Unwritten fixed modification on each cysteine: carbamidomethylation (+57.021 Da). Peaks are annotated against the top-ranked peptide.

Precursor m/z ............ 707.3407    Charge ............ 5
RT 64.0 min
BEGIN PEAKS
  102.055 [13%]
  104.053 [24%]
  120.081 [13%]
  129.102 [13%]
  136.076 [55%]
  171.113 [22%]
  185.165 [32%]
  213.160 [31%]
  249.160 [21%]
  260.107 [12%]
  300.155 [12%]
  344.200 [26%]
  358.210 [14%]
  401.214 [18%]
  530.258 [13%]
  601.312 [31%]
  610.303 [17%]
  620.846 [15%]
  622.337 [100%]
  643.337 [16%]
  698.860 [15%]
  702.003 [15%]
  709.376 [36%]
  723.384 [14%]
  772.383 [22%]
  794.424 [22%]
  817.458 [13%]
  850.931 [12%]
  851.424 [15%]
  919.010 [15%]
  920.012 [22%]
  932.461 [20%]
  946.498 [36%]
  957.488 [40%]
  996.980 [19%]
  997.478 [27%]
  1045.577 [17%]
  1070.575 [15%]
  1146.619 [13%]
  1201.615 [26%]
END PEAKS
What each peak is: 358.210 [y4], 1201.615 [y12], 601.312 [y12^2], 401.214 [y12^3], 850.931 [y16^2], 932.461 [y17^2], 996.980 [y18^2], 171.113 [b2], 300.155 [b3], 129.102 [y1-H2O], 102.055 [immonium E], 104.053 [immonium M], 136.076 [immonium Y], 997.478 [y18^2 iso1]
Leading candidate: LGELIHNSCVSAMQEYEEQLKENASEGKGPGK
Confidence: possible, 60%
Other contenders: n/a
Precursor neutral mass: 3531.667 Da

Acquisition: The analysed material came from Homo sapiens. Sample conditions: extract: whole proteome; method: triplex SILAC (light/medium/heavy), basic reversed-phase fractionation, Q Exactive; silac mix: light DMSO, medium lenalidomide 1 uM, heavy lenalidomide 10 uM; fraction: 08. Protease used: trypsin. Frag. method: HCD.